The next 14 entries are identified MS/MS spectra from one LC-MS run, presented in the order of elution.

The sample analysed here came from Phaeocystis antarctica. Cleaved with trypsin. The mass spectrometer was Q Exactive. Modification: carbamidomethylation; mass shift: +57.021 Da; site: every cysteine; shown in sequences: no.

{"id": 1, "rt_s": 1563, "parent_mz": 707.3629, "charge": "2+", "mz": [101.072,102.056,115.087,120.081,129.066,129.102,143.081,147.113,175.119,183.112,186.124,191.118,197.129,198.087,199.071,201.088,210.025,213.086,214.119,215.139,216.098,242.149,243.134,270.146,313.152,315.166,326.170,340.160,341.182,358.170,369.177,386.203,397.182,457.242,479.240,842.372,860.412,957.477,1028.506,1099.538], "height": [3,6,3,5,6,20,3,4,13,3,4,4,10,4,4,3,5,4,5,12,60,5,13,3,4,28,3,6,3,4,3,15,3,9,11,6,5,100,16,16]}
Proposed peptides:
1. TNVAAPGGANVASER | 0.90
Elemental formula: C57H96N20O22; Intensity explained: 74%; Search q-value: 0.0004
Fragment matches: 957.477 (y10+), 216.098 (b2+), 315.166 (b3+), 1099.538 (y12+), 1028.506 (y11+), 386.203 (b4+), 175.119 (y1+), 479.240 (y10++), 457.242 (b5+), 129.066 (internal GA), 102.056 (immonium E), 242.149 (internal VAA), 214.119 (internal NV), 860.412 (y9+), 186.124 (internal NV-CO), 199.071 (b2-NH3+), 198.087 (b2-H2O+), 397.182 (internal PGGAN), 101.072 (internal GA-CO), 369.177 (b4-NH3+), 115.087 (internal AA-CO), 143.081 (internal AA)

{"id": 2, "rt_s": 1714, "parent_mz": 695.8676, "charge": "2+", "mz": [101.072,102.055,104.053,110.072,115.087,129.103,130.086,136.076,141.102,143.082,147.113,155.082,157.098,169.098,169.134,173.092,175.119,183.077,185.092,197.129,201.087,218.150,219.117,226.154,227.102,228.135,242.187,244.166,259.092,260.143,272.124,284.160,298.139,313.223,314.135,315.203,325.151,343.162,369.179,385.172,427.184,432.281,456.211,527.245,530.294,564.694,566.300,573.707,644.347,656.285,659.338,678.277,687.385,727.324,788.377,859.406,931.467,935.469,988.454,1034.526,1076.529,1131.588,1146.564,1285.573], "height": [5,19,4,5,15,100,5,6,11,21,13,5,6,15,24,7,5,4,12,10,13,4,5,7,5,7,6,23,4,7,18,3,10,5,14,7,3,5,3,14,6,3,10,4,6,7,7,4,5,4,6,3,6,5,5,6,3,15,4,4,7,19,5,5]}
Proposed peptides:
1. MKPVSTEADLTAK | 0.90
Elemental formula: C59H103N15O21S; Intensity explained: 34%; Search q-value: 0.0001; Species: Phaeocystis antarctica
Fragment matches: 129.103 (y1-H2O+), 102.055 (immonium E), 1131.588 (y11+), 935.469 (y9+), 147.113 (y1+), 566.300 (y11++), 260.143 (b2+), 130.086 (y1-NH3+), 644.347 (b6+), 1034.526 (y10+), 218.150 (y2+), 104.053 (immonium M), 432.281 (y4+)

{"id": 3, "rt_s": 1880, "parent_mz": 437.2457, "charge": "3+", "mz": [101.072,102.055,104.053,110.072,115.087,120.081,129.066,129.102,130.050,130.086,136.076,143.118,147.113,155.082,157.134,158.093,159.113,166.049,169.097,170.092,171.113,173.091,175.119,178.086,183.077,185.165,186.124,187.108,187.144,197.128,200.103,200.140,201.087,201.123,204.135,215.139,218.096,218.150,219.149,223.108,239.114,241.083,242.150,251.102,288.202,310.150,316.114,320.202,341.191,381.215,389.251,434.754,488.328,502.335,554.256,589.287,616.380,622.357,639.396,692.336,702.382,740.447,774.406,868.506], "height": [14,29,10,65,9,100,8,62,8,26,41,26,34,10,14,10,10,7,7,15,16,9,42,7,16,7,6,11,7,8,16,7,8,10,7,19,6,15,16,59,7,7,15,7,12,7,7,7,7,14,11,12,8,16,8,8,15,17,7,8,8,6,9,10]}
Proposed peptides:
1. AQELGATHTIIR | 0.99
Elemental formula: C56H96N18O18; Intensity explained: 28%; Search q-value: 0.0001; Species: Phaeocystis antarctica
Fragment matches: 110.072 (immonium H), 175.119 (y1+), 102.055 (immonium E), 200.103 (b2+), 502.335 (y4+), 183.077 (b2-NH3+), 242.150 (internal LGA), 101.072 (immonium Q), 288.202 (y2+), 434.754 (y8++), 868.506 (y8+), 158.093 (y1-NH3+), 320.202 (y5++), 639.396 (y5+), 310.150 (internal ATH), 740.447 (y6+)

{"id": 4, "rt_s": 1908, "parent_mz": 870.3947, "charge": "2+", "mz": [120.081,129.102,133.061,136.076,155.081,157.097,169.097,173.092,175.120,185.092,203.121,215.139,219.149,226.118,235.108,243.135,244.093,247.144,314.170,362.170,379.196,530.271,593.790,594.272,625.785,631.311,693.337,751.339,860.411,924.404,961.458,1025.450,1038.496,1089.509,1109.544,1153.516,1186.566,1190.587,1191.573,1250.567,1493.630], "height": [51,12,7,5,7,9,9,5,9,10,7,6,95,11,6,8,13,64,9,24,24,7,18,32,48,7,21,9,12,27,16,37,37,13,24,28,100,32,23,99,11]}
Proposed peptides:
1. FVDQPGATACVGGM(ox)TGR | 0.99
Elemental formula: C71H114N22O25S2; Intensity explained: 77%; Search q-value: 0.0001; Species: Phaeocystis antarctica
Fragment matches: 1186.566 (y13-CH4SO+), 1250.567 (y13+), 219.149 (a2+), 247.144 (b2+), 120.081 (immonium F), 625.785 (y13++), 1025.450 (y10+), 594.272 (y6+), 1153.516 (y12+), 924.404 (y9+), 362.170 (b3+), 693.337 (y7+), 593.790 (y13-CH4SO++), 961.458 (y10-CH4SO+), 244.093 (internal DQ), 1089.509 (y12-CH4SO+), 129.102 (internal VG-CO), 860.411 (y9-CH4SO+), 226.118 (internal QP), 1493.630 (y15+), 157.097 (internal VG), 175.120 (y1+), 530.271 (y6-CH4SO+), 155.081 (internal PG), 173.092 (internal AT)

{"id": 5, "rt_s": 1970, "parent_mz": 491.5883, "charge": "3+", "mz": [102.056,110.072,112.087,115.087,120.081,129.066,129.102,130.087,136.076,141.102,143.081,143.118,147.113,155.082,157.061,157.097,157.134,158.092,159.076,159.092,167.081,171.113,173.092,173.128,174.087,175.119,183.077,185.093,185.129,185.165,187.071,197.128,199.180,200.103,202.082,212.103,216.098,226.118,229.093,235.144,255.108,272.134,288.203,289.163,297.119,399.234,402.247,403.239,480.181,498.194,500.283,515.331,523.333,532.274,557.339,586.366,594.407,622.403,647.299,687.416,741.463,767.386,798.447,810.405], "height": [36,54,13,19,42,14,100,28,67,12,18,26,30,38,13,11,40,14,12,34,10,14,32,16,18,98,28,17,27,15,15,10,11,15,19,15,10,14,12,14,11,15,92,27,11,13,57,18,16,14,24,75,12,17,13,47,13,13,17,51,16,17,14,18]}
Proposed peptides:
1. EANNSAAQTALLNR | 0.90
Elemental formula: C59H101N21O23; Intensity explained: 33%; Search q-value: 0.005; Species: Phaeocystis antarctica
Fragment matches: 175.119 (y1+), 515.331 (y4+), 402.247 (y3+), 687.416 (y6+), 586.366 (y5+), 102.056 (a1+), 173.092 (a2+), 183.077 (b2-H2O+), 289.163 (y2+), 272.134 (y2-NH3+), 158.092 (y1-NH3+), 498.194 (b5-H2O+), 798.447 (y7-NH3+), 112.087 (immonium R-NH3), 399.234 (y7-H2O++), 297.119 (b3-H2O+)

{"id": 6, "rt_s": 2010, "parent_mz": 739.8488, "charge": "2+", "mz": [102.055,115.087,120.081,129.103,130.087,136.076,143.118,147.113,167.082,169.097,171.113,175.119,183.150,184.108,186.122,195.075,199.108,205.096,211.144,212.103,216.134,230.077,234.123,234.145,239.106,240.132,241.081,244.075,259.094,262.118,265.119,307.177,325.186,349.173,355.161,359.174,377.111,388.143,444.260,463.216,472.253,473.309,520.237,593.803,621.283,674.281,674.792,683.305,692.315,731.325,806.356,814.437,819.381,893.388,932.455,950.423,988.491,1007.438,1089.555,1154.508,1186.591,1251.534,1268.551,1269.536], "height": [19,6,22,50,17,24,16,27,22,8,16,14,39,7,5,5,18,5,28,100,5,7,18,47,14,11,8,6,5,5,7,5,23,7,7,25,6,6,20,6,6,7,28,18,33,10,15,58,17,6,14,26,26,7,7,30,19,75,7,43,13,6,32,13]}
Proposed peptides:
1. LPNFGGSNATGNDSK | 0.99
Elemental formula: C61H95N19O24; Intensity explained: 69%; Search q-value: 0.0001; Species: Phaeocystis antarctica
Fragment matches: 212.103 (internal PN), 1007.438 (y11+), 683.305 (y14++), 129.103 (y1-H2O+), 234.145 (y2+), 1154.508 (y12+), 183.150 (a2+), 621.283 (y6+), 1268.551 (y13+), 950.423 (y10+), 520.237 (y5+), 211.144 (b2+), 147.113 (y1+), 359.174 (internal PNF), 325.186 (b3+), 120.081 (immonium F), 444.260 (a4+), 234.123 (internal NF-CO), 130.087 (y1-NH3+), 692.315 (y7+), 674.792 (y14-NH3++), 806.356 (y8+), 893.388 (y9+), 230.077 (internal ND), 349.173 (y3+), 184.108 (internal PN-CO), 472.253 (b4+), 731.325 (p-NH3++), 1251.534 (y13-NH3+), 463.216 (y4+), 307.177 (b3-H2O+), 216.134 (y2-H2O+), 205.096 (internal FG), 262.118 (internal NF)

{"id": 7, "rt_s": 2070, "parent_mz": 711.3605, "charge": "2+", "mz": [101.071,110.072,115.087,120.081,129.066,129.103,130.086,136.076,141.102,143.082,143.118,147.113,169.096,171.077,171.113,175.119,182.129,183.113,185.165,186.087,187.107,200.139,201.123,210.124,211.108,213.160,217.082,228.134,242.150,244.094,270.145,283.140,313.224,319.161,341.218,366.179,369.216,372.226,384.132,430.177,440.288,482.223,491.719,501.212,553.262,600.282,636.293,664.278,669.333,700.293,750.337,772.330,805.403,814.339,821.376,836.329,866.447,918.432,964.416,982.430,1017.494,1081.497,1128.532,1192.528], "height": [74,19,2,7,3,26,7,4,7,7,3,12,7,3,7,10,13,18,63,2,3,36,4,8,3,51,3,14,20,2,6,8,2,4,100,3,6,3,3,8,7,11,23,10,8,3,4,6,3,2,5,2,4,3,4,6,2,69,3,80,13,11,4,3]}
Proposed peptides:
1. VIQVPANM(ox)AYGDK | 0.99
Elemental formula: C62H100N16O20S; Intensity explained: 81%; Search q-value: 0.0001; Species: Phaeocystis antarctica
Fragment matches: 341.218 (b3+), 982.430 (y9+), 101.071 (immonium Q), 918.432 (y9-CH4SO+), 185.165 (a2+), 213.160 (b2+), 200.139 (internal QV-CO), 129.103 (y1-H2O+), 491.719 (y9++), 242.150 (internal IQ), 228.134 (internal QV), 1017.494 (y10-CH4SO+), 147.113 (y1+), 1081.497 (y10+), 482.223 (y4+), 501.212 (internal PANM(ox)A), 553.262 (y5+), 283.140 (internal PAN), 430.177 (internal PANM(ox)), 440.288 (b4+), 169.096 (internal PA), 130.086 (y1-NH3+), 141.102 (internal PA-CO), 664.278 (internal PANM(ox)AY), 750.337 (y7-CH4SO+), 319.161 (y3+), 136.076 (immonium Y), 821.376 (y8-CH4SO+), 1192.528 (y11-NH3+), 964.416 (y9-H2O+), 814.339 (y7+), 186.087 (internal AN), 313.224 (a3+), 700.293 (y6+)

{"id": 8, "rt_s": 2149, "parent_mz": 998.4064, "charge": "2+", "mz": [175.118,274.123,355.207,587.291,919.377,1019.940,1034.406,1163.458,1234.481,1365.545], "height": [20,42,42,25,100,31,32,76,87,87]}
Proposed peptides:
1. ICTQQMAEDGCDMTHAK | 0.99
Elemental formula: C77H126N24O30S4; Intensity explained: 90%; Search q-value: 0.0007; Species: Phaeocystis antarctica
Fragment matches: 919.377 (y8+), 1365.545 (y12+), 1234.481 (y11+), 1163.458 (y10+), 355.207 (y3+), 274.123 (b2+), 1034.406 (y9+), 587.291 (y5+)

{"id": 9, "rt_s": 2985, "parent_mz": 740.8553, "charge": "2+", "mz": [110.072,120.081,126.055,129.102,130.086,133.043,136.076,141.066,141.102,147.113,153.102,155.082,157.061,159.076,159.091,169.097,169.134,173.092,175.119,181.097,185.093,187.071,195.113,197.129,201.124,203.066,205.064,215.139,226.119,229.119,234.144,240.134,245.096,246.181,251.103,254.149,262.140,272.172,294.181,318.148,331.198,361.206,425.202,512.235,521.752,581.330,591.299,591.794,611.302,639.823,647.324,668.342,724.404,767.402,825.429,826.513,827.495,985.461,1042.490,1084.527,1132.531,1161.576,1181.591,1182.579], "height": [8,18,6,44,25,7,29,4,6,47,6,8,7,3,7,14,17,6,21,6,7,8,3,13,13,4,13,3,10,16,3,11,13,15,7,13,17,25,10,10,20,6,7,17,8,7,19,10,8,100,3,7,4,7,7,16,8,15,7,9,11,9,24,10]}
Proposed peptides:
1. SDPPVCTIVSYDK | 0.99
Elemental formula: C64H101N15O23S; Intensity explained: 47%; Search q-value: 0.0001; Species: Phaeocystis antarctica
Fragment matches: 639.823 (y11++), 147.113 (y1+), 129.102 (y1-H2O+), 136.076 (immonium Y), 130.086 (y1-NH3+), 1181.591 (y10+), 591.299 (y10++), 262.140 (y2+), 512.235 (y4+), 985.461 (y8+), 294.181 (internal PPV), 1084.527 (y9+), 611.302 (y5+), 425.202 (y3+), 133.043 (immonium C(cam)), 668.342 (internal PPVCTI), 825.429 (y7+), 203.066 (b2+)

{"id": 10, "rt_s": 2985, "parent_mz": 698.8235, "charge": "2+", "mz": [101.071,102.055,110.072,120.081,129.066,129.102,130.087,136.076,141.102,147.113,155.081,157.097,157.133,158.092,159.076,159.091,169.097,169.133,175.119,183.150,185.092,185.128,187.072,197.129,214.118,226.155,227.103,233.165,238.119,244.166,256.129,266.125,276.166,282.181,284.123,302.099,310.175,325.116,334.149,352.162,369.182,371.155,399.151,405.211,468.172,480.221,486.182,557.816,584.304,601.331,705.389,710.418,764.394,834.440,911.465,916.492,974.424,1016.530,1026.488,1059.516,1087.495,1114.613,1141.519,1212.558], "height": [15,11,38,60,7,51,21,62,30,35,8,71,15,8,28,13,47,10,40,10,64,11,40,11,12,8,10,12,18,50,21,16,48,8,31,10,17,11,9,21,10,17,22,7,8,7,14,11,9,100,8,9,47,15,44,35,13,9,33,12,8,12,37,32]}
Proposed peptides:
1. SPADDFYPVETR | 0.99
Elemental formula: C62H89N15O22; Intensity explained: 65%; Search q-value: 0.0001; Species: Phaeocystis antarctica
Fragment matches: 601.331 (y5+), 157.097 (a2+), 185.092 (b2+), 136.076 (immonium Y), 120.081 (immonium F), 276.166 (y2+), 169.097 (internal PA), 764.394 (y6+), 911.465 (y7+), 187.072 (internal AD), 175.119 (y1+), 1141.519 (y9+), 1026.488 (y8+), 1212.558 (y10+), 284.123 (internal PAD), 141.102 (internal PA-CO), 159.076 (internal AD-CO), 399.151 (internal PADD), 256.129 (b3+), 238.119 (b3-H2O+), 371.155 (b4+), 486.182 (b5+), 974.424 (b9-H2O+), 102.055 (immonium E), 197.129 (internal PV), 302.099 (internal ADD), 169.133 (internal PV-CO), 584.304 (y5-NH3+), 158.092 (y1-NH3+), 468.172 (b5-H2O+), 405.211 (y3+)

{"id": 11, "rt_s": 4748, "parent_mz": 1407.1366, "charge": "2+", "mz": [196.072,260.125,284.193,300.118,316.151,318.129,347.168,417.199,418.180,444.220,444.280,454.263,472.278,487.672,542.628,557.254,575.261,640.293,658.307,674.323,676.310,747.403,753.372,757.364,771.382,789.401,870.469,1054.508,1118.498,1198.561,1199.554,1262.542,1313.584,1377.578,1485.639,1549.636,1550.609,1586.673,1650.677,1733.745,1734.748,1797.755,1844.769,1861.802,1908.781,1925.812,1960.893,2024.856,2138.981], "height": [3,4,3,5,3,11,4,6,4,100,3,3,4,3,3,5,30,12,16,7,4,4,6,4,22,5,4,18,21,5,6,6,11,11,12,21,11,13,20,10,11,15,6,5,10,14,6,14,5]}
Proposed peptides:
1. TTDVTGTIVQFTGDDGSPAEM(ox)VMPGDR | 0.98
Elemental formula: C116H185N31O46S2; Intensity explained: 78%; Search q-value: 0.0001; Species: Phaeocystis antarctica
Fragment matches: 444.220 (y4+), 575.261 (b6+), 771.382 (b8-H2O+), 1549.636 (y15+), 1118.498 (y10+), 1650.677 (y16+), 658.307 (b7-H2O+), 1797.755 (y17+), 1925.812 (y18+), 2024.856 (y19+), 1586.673 (y16-CH4SO+), 1734.748 (y17-CH4SO+ iso1), 1377.578 (y13+), 318.129 (b3+), 1313.584 (y13-CH4SO+), 1908.781 (y18-NH3+), 1733.745 (y17-CH4SO+), 674.323 (y6+), 1262.542 (y12+), 417.199 (b4+), 300.118 (b3-H2O+), 557.254 (b6-H2O+), 789.401 (b8+), 1861.802 (y18-CH4SO+), 870.469 (b9-H2O+), 676.310 (b7+), 347.168 (y3+), 757.364 (y7-CH4SO+), 260.125 (internal TGT), 316.151 (internal TDV)

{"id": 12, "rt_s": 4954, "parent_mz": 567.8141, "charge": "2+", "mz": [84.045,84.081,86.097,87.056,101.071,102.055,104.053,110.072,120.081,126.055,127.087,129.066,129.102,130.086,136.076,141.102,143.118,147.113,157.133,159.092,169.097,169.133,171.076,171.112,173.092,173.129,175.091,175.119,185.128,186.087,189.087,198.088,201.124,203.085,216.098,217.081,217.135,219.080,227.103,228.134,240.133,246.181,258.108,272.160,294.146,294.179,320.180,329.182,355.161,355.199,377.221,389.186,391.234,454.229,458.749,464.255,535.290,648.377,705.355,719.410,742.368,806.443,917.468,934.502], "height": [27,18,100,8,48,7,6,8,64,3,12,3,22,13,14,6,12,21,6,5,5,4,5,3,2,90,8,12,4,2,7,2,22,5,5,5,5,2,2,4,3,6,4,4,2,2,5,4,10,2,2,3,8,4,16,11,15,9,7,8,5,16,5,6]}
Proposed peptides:
1. SLQSAIASMVK | 0.99
Elemental formula: C48H87N13O16S; Intensity explained: 65%; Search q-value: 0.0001; Species: Phaeocystis antarctica
Fragment matches: 86.097 (immonium L/I), 173.129 (a2+), 101.071 (immonium Q), 84.045 (immonium Q-NH3), 201.124 (b2+), 129.102 (y1-H2O+), 147.113 (y1+), 84.081 (immonium K-NH3), 458.749 (y9-H2O++), 806.443 (y8+), 535.290 (y5+), 130.086 (y1-NH3+), 464.255 (y4+), 648.377 (y6+), 719.410 (y7+), 934.502 (y9+), 246.181 (y2+), 157.133 (internal AI-CO), 104.053 (immonium M), 917.468 (y9-NH3+), 216.098 (internal QS), 329.182 (b3+), 272.160 (internal SAI), 185.128 (internal AI), 389.186 (internal ASMV), 377.221 (y3+), 198.088 (internal QS-H2O), 219.080 (internal SM)

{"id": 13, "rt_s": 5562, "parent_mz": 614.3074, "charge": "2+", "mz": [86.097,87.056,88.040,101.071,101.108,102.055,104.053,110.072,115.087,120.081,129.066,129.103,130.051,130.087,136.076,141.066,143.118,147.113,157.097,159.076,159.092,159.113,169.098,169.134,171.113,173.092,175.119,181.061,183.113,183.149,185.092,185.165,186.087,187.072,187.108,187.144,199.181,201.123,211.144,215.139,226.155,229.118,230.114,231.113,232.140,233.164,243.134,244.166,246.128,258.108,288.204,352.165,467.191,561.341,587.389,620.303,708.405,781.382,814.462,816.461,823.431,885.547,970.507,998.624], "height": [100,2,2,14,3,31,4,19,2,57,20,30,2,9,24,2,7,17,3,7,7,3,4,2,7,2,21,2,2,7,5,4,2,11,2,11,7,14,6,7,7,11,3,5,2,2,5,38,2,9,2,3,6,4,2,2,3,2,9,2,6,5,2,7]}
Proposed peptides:
1. AGEFDFFGIPK | 0.99
Elemental formula: C60H82N12O16; Intensity explained: 66%; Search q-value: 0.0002; Species: Phaeocystis antarctica
Fragment matches: 86.097 (immonium L/I), 120.081 (immonium F), 244.166 (y2+), 102.055 (immonium E), 129.103 (y1-H2O+), 129.066 (b2+), 147.113 (y1+), 101.071 (a2+), 187.072 (internal GE), 258.108 (b3+), 130.087 (y1-NH3+), 171.113 (internal GI), 159.076 (internal GE-CO), 143.118 (internal GI-CO), 183.149 (internal IP-CO), 226.155 (y2-H2O+), 211.144 (internal IP), 823.431 (y7+), 467.191 (internal DFFG), 561.341 (y5+), 101.108 (immonium K), 230.114 (a3+), 708.405 (y6+), 352.165 (internal FFG), 970.507 (y8+), 88.040 (immonium D)

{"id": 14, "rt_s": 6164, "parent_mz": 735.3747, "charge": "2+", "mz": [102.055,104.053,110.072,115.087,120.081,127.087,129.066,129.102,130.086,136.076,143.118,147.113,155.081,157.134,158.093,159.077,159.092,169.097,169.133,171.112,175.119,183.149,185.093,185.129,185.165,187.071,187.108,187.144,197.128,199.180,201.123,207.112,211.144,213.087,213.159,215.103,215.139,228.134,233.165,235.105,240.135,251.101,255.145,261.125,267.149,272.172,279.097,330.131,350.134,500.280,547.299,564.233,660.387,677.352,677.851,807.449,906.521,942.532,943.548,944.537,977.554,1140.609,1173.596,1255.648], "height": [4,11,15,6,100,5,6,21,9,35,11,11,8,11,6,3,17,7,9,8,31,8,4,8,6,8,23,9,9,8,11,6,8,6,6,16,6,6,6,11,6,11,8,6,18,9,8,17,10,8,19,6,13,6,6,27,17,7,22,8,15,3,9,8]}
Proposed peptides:
1. DVDYAVFLGAFPR | 0.99
Elemental formula: C70H100N16O19; Intensity explained: 54%; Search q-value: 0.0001; Species: Phaeocystis antarctica
Fragment matches: 120.081 (immonium F), 136.076 (immonium Y), 175.119 (y1+), 807.449 (y7+), 187.108 (a2+), 547.299 (y5+), 906.521 (y8+), 330.131 (b3+), 215.103 (b2+), 977.554 (y9+), 660.387 (y6+), 143.118 (internal AV-CO), 251.101 (internal DY-CO), 350.134 (internal DYA), 272.172 (y2+), 255.145 (y2-NH3+), 279.097 (internal DY), 171.112 (internal AV), 1255.648 (y11+), 158.093 (y1-NH3+), 677.851 (y12++), 564.233 (b5+), 129.066 (internal GA), 1140.609 (y10+)